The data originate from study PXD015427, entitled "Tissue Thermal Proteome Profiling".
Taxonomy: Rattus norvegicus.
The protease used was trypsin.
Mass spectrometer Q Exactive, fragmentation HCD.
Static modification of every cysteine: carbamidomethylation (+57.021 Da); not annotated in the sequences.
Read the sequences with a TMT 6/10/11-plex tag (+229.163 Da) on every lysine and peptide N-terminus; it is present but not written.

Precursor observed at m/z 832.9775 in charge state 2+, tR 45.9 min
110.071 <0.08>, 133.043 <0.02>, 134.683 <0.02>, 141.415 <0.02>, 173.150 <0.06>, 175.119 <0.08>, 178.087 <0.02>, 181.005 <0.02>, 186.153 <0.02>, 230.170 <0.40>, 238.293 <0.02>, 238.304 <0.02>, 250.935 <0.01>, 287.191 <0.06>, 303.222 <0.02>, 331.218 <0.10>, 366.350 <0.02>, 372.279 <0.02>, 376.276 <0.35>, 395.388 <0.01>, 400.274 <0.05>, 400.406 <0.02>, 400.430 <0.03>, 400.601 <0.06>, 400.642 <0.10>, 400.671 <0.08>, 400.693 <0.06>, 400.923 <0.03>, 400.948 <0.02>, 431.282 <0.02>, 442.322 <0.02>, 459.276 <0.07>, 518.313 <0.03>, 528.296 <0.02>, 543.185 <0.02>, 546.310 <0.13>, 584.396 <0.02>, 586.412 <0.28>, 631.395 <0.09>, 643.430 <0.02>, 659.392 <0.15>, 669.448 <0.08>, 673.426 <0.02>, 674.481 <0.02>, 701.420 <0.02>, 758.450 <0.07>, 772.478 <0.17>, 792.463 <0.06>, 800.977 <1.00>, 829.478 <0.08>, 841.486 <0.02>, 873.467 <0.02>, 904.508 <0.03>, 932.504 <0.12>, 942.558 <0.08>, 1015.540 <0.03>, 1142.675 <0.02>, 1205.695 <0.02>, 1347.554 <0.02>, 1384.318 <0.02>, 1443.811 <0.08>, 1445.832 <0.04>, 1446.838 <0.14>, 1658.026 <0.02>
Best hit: TQSILCM(ox)PIK
Reliability: 99%
Could also be: none
Error: -0.1 ppm; Share of listed intensity explained: 68%; Bonds covered: 8 of 9; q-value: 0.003; Neutral mass: 1663.940 Da
Assigned peaks: 800.98 precursor-CH4SO(2+), 230.17 whole tag, 376.28 y1, 586.41 y3, 772.48 b5, 659.39 b4, 546.31 b3, 932.50 b6, 331.22 b1, 631.40 a4, 942.56 y6-CH4SO, 669.45 y4-CH4SO, 829.48 y5-CH4SO, 459.28 b2, 518.31 a3, 1015.54 b7-CH4SO, 904.51 a6, 1142.68 y8-CH4SO, 528.30 b3-H2O, 133.04 C(cam) immonium, 431.28 a2, 303.22 a1